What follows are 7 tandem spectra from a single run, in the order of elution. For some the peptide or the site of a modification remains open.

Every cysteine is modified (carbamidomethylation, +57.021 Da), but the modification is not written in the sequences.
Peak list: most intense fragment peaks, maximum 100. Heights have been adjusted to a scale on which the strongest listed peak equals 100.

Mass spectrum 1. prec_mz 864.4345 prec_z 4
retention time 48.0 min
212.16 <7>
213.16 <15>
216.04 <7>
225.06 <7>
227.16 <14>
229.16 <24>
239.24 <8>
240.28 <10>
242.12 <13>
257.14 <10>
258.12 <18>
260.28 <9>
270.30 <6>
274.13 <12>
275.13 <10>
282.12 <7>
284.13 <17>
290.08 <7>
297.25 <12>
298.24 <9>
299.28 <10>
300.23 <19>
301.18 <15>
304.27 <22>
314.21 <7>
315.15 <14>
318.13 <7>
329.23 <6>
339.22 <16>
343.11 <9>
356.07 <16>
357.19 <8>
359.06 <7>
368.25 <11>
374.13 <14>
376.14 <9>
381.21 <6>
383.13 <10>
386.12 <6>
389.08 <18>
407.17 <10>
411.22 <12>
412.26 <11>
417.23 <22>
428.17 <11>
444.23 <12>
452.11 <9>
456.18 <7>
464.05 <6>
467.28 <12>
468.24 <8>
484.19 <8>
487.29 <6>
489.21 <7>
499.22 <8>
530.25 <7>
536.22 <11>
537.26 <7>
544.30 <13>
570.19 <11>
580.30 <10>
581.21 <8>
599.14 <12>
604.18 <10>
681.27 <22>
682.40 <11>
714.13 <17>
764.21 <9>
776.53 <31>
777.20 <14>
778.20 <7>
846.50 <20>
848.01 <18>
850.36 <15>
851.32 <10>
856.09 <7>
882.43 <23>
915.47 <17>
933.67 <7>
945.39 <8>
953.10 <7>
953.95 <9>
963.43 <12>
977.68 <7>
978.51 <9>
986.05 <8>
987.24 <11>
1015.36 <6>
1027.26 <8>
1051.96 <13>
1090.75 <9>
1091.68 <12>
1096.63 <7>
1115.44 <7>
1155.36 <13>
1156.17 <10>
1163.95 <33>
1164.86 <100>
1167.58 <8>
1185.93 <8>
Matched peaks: 284.13 b3, 374.13 y3, 467.28 y8^2+, 487.29 y4, 499.22 b5, 544.30 y5, 580.30 b6-18, 681.27 y6, 682.40 y6 13C, 776.53 y20^3+, 1096.63 y9, 1115.44 y19^2+, 1163.95 y20^2+, 1167.58 y10
Likeliest peptide: LGIQSVIVFGIPEEKDDCGTQAYHDHGIVQK as its M+1 isotope
Probability: 0.98

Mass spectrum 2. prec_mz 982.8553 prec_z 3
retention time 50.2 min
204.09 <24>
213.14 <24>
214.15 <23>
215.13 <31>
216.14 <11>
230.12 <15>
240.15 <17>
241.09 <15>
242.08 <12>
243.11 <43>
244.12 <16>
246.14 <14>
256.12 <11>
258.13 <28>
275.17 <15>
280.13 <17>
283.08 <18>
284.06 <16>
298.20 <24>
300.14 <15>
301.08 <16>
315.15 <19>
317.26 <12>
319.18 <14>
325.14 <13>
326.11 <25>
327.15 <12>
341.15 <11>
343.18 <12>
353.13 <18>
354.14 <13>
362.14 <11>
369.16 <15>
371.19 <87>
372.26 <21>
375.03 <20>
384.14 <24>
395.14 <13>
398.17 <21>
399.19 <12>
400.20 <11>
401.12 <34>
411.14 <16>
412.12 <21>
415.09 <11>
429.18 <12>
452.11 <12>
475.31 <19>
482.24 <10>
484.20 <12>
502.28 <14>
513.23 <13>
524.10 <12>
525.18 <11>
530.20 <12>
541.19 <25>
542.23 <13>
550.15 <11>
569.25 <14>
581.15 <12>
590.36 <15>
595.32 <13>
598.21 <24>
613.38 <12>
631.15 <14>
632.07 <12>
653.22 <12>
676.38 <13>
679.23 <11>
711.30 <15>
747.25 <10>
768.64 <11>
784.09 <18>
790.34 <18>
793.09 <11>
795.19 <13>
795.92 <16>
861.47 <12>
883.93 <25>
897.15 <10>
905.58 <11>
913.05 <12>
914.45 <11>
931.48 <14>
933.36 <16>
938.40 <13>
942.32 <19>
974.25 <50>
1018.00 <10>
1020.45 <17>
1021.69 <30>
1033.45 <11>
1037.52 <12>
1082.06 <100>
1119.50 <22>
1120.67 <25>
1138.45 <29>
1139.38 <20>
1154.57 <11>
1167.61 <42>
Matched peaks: 215.13 a2, 243.11 b2, 275.17 y2, 343.18 a3, 362.14 y3, 371.19 b3, 372.26 b3 13C, 475.31 y4, 484.20 b4, 590.36 y5, 595.32 b5-18, 613.38 b5, 790.34 y13^2+, 861.47 y7, 1082.06 y19^2+, 1167.61 y21^2+
Likeliest peptide: IEQIEGNPVTVGEIDITLYRDDLSKK as its M+1 isotope
Probability: 0.95

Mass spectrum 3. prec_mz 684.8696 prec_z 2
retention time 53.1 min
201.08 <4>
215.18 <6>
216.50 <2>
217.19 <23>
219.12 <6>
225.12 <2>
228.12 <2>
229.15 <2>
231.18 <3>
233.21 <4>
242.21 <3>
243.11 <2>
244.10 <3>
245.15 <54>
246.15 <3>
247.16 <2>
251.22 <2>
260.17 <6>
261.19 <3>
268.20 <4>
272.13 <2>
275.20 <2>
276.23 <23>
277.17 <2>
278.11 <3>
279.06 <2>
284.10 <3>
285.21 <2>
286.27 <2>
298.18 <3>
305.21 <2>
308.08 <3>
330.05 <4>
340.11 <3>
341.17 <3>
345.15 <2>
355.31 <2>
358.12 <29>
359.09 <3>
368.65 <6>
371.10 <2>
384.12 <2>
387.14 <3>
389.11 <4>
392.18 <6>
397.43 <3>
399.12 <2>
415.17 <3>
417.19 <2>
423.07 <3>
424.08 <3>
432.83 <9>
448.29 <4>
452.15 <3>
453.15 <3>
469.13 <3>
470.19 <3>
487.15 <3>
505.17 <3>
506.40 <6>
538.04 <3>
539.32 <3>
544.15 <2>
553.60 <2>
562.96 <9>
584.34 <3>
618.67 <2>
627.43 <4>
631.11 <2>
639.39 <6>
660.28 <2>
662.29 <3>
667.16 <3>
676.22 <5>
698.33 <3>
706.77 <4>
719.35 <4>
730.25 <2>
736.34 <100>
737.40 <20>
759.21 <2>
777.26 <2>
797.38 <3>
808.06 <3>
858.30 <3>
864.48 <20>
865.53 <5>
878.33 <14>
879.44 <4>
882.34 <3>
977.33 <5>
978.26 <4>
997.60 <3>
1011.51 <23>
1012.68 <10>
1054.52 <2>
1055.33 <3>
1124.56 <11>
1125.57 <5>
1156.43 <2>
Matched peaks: 217.19 a2, 245.15 b2, 330.05 a3, 340.11 b3-18, 358.12 b3, 359.09 b3 13C, 432.83 y7^2+, 452.15 y3-17, 469.13 y3, 487.15 b4-18, 505.17 b4, 562.96 y9^2+, 639.39 y5, 719.35 y6-17, 730.25 b6, 736.34 y6, 737.40 y6 13C, 864.48 y7, 865.53 y7 13C, 1011.51 y8, 1012.68 y8 13C, 1124.56 y9, 1125.57 y9 13C
Likeliest peptide: DEIFKPGLFFR
Probability: 0.99
Specificity: one end was not made by the enzyme

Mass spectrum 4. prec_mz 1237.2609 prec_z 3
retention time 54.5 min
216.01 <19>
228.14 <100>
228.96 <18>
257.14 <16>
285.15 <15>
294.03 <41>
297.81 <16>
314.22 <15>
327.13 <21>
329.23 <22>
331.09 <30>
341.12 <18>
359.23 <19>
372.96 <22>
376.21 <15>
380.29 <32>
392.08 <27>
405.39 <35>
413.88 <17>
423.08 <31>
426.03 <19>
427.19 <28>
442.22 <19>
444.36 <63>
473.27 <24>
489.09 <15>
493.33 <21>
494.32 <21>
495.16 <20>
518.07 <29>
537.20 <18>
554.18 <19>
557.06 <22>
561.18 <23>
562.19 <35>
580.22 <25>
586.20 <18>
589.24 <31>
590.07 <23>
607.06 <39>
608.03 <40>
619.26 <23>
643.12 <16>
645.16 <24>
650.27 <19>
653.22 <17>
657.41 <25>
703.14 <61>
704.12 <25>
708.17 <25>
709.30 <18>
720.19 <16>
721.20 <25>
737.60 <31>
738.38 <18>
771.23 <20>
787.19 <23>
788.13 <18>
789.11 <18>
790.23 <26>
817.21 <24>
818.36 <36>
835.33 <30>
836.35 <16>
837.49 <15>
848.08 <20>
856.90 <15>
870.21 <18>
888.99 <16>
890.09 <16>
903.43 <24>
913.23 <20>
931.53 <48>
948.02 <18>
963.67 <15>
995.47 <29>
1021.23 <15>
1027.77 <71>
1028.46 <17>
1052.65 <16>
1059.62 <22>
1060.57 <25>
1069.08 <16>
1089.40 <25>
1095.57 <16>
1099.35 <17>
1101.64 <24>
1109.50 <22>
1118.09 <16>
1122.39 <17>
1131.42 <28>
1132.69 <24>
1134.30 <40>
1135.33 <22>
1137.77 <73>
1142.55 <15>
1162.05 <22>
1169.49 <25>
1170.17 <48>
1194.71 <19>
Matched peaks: 228.14 b2, 294.03 y2, 329.23 b3, 423.08 y3, 444.36 b4, 537.20 y4, 589.24 b5-18, 607.06 b5, 650.27 y5, 720.19 b6, 721.20 y6, 835.33 y7 or b7, 856.90 y15^2+, 1027.77 y18^2+, 1095.57 b9, 1118.09 b18^2+, 1134.30 y10, 1135.33 y10 13C, 1169.49 y20^2+
Likeliest peptide: LNTDYIDLFYIHFPDEHTPKDEAVNALNEM[+15.9949]K as its M+1 isotope
Probability: 0.60
Close rivals: LNTDYIDLFYIHFPDEHTPKDEAVN[+0.9840]ALNEM[+15.9949]K, probability 0.35
Deamidation and a 13C precursor both add about 1 Da.

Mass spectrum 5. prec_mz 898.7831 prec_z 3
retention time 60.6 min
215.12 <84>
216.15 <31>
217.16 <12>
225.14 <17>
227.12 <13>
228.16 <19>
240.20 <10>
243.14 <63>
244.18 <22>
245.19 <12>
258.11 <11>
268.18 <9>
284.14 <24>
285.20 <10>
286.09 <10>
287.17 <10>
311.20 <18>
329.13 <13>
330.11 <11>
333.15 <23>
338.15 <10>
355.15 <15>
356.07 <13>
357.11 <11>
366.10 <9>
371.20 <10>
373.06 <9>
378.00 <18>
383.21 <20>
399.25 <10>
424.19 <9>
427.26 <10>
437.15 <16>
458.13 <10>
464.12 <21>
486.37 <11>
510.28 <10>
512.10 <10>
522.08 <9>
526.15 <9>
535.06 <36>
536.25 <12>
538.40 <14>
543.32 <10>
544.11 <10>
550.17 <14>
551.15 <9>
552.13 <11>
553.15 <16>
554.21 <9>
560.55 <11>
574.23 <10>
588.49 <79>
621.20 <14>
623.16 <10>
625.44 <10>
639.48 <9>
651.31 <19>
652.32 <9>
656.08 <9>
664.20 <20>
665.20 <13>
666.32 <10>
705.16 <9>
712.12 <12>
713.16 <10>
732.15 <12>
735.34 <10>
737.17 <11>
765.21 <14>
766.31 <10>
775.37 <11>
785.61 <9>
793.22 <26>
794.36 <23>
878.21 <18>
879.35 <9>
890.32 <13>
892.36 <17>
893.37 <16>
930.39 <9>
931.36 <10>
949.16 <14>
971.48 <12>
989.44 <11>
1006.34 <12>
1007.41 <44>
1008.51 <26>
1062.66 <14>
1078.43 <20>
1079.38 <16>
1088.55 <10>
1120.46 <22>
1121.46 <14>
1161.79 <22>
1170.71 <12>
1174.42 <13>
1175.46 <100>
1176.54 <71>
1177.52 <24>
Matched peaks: 215.12 a2, 243.14 b2, 258.11 y2-18, 333.15 y3, 338.15 b3-18, 464.12 y4, 535.06 y5, 536.25 y5 13C, 588.49 y11^2+, 664.20 y6, 793.22 y7, 892.36 y8, 989.44 b9-18, 1007.41 b9 or y9, 1062.66 y20^2+, 1078.43 y10, 1079.38 y10 13C, 1120.46 b10, 1121.46 b10 13C, 1175.46 y11, 1176.54 y11 13C
Likeliest peptide: ELLNTLADHLLANTPADVEEAMGQ[+0.9840]K
Probability: 0.98

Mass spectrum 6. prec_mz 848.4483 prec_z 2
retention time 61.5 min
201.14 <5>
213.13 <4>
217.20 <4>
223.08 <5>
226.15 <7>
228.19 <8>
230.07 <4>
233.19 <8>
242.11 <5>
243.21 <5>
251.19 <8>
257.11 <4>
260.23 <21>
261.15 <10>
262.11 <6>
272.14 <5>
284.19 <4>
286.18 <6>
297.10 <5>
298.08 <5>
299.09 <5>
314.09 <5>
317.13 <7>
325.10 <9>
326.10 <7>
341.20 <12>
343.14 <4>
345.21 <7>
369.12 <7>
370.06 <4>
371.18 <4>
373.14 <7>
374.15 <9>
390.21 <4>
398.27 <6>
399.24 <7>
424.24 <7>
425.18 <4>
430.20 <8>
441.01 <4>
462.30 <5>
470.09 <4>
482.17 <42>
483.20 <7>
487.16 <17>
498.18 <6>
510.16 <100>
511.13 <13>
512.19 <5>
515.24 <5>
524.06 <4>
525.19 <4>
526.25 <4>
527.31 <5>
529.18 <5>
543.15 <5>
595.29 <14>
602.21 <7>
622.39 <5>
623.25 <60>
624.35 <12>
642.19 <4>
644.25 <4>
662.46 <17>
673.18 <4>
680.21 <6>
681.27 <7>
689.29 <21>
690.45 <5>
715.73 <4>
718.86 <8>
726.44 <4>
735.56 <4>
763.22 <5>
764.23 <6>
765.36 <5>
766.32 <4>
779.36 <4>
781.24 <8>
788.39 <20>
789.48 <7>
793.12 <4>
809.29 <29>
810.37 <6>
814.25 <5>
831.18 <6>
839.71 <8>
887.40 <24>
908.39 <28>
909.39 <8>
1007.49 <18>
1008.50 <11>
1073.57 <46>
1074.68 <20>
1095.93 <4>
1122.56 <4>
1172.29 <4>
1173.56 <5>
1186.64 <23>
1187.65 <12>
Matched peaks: 226.15 b3, 242.11 y2-18, 260.23 y2, 345.21 a4, 482.17 a5, 487.16 y4, 510.16 b5, 511.13 b5 13C, 595.29 a6, 602.21 y5, 623.25 b6, 624.35 b6 13C, 662.46 y11^2+ or b12^2+, 689.29 y6, 690.45 y6 13C, 718.86 b13^2+, 788.39 y7, 789.48 y7 13C, 809.29 b7, 810.37 b7 13C, 839.71 precursor-18^2+, 887.40 y8, 908.39 b8, 909.39 b8 13C, 1007.49 b9, 1008.50 b9 13C, 1073.57 y9, 1074.68 y9 13C, 1186.64 y10, 1187.65 y10 13C
Likeliest peptide: AN[-17.0265]GFHLWVVSDNLLK
Probability: 0.70

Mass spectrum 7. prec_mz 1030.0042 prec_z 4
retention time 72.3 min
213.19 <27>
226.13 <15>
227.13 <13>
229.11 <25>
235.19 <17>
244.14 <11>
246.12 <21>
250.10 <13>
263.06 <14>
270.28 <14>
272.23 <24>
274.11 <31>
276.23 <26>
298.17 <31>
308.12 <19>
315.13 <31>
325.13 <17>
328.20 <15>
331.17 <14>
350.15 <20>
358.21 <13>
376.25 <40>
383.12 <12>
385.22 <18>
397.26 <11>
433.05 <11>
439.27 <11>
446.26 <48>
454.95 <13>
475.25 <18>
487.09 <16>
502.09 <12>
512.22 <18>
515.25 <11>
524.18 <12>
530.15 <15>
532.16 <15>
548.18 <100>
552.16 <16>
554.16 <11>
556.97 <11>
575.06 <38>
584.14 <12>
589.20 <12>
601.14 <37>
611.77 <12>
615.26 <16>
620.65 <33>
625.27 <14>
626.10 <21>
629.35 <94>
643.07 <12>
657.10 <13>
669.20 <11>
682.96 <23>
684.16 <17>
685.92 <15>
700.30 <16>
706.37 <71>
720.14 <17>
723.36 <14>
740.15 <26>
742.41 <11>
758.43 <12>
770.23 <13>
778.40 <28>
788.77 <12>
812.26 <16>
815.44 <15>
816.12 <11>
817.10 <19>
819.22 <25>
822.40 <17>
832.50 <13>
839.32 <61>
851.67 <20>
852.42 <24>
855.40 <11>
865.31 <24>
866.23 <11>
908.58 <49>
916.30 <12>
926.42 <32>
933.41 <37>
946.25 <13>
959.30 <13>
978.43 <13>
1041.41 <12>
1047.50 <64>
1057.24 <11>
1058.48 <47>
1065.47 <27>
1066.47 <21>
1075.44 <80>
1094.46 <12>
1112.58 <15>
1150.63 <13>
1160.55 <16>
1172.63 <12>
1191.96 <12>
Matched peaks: 272.23 y2, 298.17 b3, 385.22 y3, 615.26 y5, 778.40 y6, 865.31 y7, 866.23 y7 13C, 908.58 y16^2+, 978.43 y8, 1065.47 y9, 1066.47 y9 13C, 1150.63 b10
Likeliest peptide: APEPPEVWEDVLDATAYGSICPQPSDLLSLSYTELPR as its M+1 isotope
Probability: 0.90

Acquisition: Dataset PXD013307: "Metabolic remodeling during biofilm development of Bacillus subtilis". This sample is of Bacillus subtilis subsp. subtilis NCIB 3610 = ATCC 6051 = DSM 10 origin. Experimental condition: strain: NCIB 3610; material: pellicle biofilm cells; time: 28 h. Peptides were produced with trypsin as the protease. Fragment ions were generated by HCD. Expect fragment mass errors of up to 0.5 m/z.